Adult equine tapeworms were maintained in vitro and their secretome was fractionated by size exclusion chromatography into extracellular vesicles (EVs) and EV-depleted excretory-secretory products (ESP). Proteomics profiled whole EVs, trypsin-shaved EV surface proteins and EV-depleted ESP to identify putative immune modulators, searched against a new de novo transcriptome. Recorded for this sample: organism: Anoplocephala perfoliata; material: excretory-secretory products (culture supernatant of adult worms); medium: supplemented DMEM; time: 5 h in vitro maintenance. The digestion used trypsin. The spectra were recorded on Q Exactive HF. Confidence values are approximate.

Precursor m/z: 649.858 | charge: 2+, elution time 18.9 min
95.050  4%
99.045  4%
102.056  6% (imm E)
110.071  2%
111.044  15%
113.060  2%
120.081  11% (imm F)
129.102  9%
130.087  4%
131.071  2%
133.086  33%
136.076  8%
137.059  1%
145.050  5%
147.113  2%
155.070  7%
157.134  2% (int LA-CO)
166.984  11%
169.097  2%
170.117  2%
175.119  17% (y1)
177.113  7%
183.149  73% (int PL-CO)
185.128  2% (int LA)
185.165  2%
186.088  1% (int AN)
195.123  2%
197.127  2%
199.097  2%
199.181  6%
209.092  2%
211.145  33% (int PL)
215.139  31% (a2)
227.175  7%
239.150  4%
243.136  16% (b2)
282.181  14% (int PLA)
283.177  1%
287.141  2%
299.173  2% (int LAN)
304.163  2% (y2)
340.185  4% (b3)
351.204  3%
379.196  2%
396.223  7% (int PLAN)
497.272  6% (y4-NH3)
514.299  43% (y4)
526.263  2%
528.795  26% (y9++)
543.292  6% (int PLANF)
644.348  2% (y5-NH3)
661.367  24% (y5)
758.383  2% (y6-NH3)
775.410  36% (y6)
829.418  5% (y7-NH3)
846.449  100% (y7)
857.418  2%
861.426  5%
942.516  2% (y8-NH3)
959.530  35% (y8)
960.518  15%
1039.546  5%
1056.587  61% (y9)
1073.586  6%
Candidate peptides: {"IEPLANFPIER": "confident, 99%"}
Calculated monoisotopic mass: 1297.7030 Da
Intensity explained: 75%
Bonds covered: 8 of 10
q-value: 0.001